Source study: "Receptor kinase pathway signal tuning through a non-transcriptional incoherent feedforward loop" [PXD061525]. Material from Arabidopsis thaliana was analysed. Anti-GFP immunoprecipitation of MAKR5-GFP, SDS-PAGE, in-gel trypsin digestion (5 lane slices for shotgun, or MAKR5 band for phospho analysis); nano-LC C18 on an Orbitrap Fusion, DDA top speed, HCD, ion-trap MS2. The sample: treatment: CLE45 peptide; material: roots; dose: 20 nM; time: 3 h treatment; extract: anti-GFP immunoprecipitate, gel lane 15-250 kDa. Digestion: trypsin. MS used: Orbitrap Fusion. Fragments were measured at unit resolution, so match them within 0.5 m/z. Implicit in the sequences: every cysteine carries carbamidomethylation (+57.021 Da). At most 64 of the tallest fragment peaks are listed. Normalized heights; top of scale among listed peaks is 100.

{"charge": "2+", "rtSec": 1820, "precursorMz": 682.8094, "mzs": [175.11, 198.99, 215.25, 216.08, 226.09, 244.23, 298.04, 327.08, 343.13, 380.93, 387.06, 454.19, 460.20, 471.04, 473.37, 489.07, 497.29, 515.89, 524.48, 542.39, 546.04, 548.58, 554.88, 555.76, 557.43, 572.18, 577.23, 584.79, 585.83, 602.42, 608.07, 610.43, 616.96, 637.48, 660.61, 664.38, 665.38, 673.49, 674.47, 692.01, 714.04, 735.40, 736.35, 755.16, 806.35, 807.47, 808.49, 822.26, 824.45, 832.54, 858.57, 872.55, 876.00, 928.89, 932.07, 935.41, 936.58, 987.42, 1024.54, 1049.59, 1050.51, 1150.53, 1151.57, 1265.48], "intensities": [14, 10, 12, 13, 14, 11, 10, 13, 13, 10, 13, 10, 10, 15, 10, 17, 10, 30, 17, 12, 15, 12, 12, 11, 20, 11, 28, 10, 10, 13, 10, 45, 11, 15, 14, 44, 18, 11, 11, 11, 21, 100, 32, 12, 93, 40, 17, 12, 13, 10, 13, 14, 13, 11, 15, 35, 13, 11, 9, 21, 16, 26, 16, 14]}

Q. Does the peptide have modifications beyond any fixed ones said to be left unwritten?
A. None to report.

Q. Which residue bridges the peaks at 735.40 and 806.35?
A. The gap amounts to 70.95; the matching residue is alanine (A) at residue mass 71.04.

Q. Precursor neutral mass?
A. Multiplying (m/z − 1.00728) by 2 gives a neutral mass of 1363.604 Da.

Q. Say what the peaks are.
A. y1 (175.11), b3-H2O (298.04), y4 (577.23), y5 (664.38), y5 iso1 (665.38), y6 (735.40), y6 iso1 (736.35), y7 (806.35), y7 iso1 (807.47), y8 (935.41), y8 iso1 (936.58), y9 (1049.59), y9 iso1 (1050.51), y10 (1150.53), y10 iso1 (1151.57), y11 (1265.48)

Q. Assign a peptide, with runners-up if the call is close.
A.
* VDTNEAASCLER (secure, 99%)

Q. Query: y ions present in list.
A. y1, y4, y5, y6, y7, y8, y9, y10 and y11.